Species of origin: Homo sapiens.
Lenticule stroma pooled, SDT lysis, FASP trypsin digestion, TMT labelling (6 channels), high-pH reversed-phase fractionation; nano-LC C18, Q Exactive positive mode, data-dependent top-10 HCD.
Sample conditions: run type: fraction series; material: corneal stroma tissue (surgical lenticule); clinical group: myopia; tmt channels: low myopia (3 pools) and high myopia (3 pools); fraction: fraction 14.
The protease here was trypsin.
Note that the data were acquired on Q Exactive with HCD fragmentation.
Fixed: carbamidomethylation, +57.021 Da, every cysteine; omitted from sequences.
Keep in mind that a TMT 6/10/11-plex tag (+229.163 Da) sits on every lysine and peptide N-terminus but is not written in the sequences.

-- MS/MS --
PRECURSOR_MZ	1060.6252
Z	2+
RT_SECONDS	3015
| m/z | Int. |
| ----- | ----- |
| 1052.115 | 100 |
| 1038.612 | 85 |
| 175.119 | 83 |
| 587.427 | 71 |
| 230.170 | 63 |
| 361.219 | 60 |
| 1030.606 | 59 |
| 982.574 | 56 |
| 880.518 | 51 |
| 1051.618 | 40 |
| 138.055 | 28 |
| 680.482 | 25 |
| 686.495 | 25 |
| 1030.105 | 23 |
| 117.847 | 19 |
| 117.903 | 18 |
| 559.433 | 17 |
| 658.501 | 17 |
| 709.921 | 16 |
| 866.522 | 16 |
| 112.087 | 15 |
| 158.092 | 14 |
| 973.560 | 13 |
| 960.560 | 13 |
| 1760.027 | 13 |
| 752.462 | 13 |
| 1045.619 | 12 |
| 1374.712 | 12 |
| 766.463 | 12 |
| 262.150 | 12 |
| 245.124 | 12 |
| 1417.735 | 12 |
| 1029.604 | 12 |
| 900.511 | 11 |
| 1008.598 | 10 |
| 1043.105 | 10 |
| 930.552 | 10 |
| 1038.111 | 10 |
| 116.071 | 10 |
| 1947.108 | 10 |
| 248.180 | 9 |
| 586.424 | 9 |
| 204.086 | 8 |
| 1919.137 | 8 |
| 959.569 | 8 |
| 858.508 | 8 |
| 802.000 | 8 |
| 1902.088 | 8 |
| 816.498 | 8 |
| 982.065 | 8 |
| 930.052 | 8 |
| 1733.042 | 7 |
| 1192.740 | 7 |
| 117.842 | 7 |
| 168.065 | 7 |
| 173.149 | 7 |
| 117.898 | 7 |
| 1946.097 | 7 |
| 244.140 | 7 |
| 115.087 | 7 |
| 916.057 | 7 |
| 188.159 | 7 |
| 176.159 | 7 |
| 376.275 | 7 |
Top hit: unidentified